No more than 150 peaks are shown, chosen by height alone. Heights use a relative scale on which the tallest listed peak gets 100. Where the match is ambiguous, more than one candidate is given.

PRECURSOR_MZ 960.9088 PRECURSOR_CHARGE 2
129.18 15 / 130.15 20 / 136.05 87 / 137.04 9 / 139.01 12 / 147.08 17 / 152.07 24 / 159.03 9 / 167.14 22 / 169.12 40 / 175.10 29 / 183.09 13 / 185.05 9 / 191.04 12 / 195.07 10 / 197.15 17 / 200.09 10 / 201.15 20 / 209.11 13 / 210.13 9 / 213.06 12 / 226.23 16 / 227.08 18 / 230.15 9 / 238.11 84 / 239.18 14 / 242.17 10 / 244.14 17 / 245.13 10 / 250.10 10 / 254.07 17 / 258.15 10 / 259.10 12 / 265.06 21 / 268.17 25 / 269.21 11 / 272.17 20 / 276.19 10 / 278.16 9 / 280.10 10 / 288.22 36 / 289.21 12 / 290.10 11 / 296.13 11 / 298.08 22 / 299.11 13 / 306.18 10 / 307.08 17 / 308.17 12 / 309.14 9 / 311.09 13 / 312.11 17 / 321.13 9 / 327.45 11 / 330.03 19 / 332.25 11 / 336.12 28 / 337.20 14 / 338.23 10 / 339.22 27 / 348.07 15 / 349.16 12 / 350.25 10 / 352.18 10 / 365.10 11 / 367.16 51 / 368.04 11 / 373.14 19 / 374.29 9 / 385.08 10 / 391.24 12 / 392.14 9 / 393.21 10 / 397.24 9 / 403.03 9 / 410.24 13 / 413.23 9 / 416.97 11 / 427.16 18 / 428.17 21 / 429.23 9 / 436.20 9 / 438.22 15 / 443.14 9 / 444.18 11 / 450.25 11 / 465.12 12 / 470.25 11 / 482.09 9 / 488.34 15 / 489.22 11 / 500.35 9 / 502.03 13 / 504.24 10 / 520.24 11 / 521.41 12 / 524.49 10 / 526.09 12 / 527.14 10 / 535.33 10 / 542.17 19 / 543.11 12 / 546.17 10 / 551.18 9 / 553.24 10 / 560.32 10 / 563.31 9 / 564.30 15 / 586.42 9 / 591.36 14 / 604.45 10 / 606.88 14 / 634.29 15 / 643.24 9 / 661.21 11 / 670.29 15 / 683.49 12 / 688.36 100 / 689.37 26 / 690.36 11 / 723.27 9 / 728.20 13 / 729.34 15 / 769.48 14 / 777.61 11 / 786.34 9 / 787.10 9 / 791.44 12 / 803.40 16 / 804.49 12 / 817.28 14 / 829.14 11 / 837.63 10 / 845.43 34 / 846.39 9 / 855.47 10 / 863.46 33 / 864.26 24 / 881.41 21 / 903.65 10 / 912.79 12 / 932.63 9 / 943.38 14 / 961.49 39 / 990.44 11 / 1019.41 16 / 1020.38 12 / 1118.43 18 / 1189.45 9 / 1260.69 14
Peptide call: S(+79.97)PAEPVAAVSEDPAEEDK
Confidence in the match: very high
PTMs: phosphorylation on S1; Formula: C77H122N19O36P; Share of listed intensity explained: 23%; Bond coverage: 11 of 17; Protein match: Activating transcription factor 7-interacting protein 1 (Atf7ip, Q7TT18); Location: 440-457; Neutral mass: 1919.803 Da; Order taken from the database: S1-P2, P5-V6, A8-V9, S10-D12, E16-D17
Annotated peaks:
- y1, 147.08
- y3, 391.24
- y4, 520.24
- y5, 591.36
- y6, 688.36
- y9, 1019.41
- y11, 1189.45
- y12, 1260.69
- b2, 265.06
- b3, 336.12
- b4, 465.12
- b6, 661.21
- b2-H3PO4, 167.14
- b3-H3PO4, 238.11
- b4-H3PO4, 367.16
- b6-H3PO4, 563.31
- b6-H2O, 643.24
- b7-H3PO4, 634.29
- y7 or b8, 803.40
- y10 or b11, 1118.43
- b4-H3PO4 iso1, 368.04
- y6 iso1, 689.37
- y9 iso1, 1020.38

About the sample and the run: Sample organism: Mus musculus. These spectra were measured on Orbitrap Fusion Lumos. MS2 resolution: low (0.5 m/z tolerance).